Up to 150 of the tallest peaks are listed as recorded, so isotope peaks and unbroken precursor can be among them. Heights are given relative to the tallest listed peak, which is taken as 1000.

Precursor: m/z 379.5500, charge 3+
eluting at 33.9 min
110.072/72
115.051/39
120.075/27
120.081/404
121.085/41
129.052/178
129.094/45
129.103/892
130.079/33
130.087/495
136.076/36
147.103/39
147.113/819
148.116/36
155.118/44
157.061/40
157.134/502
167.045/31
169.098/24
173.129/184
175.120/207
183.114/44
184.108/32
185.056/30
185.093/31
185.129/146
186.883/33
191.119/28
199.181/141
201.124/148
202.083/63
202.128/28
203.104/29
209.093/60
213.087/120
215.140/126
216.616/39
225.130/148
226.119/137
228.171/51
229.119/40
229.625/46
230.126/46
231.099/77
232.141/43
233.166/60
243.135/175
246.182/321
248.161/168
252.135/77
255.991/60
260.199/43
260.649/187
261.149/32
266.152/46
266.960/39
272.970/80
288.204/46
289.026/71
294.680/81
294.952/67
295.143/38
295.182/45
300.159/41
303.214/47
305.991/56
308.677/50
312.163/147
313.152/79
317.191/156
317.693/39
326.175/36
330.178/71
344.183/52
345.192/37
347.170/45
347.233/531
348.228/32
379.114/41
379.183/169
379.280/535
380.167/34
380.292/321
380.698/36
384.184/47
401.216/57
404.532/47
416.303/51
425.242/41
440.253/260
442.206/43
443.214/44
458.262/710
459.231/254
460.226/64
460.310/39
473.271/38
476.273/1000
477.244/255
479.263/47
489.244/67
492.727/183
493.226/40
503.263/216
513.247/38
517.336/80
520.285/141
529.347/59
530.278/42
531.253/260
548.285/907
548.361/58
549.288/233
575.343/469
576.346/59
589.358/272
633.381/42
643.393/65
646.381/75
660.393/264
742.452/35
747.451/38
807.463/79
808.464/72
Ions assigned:
m/z 147.11: y1 +K
m/z 246.18: y2 +V
m/z 347.23: y3 +T
m/z 476.27: y4 +E
m/z 589.36: y5 +I
m/z 660.39: y6 +A
m/z 807.46: y7 +F
m/z 202.08: b2 +SN
m/z 330.18: b3 +K
m/z 477.24: b4 +F
m/z 548.29: b5 +A
m/z 129.10: y1-H2O
m/z 130.09: y1-NH3
m/z 228.17: y2-H2O
m/z 458.26: y4-H2O
m/z 185.06: b2-NH3
m/z 313.15: b3-NH3
m/z 460.23: b4-NH3
m/z 530.28: b5-H2O
m/z 531.25: b5-NH3
m/z 157.13: int. AI-CO
m/z 173.13: int. TV-CO
m/z 183.11: int. TV-H2O
m/z 185.13: int. AI
m/z 201.12: int. TV
m/z 203.10: int. ET-CO
m/z 213.09: int. ET-H2O
m/z 215.14: int. IE-CO
m/z 231.10: int. ET
m/z 243.14: int. IE
m/z 326.18: int. IET-H2O
m/z 344.18: int. IET
m/z 120.08: immonium F
m/z 121.09: immonium F isotope
m/z 148.12: y1 isotope
m/z 202.13: int. TV isotope
m/z 549.29: b5 isotope
m/z 808.46: y7 isotope
Top candidate: SNKFAIETVK
Assignment confidence: secure, 99%
Chemical formula: C51H85N13O16
Theoretical neutral mass: 1135.6237 Da
Share of listed intensity explained: 57%
Cleavages seen: 8 of 9
Precursor neutral mass: 1135.628 Da

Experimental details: Species sampled: Homo sapiens. The digesting enzyme was trypsin. Fragmented using HCD.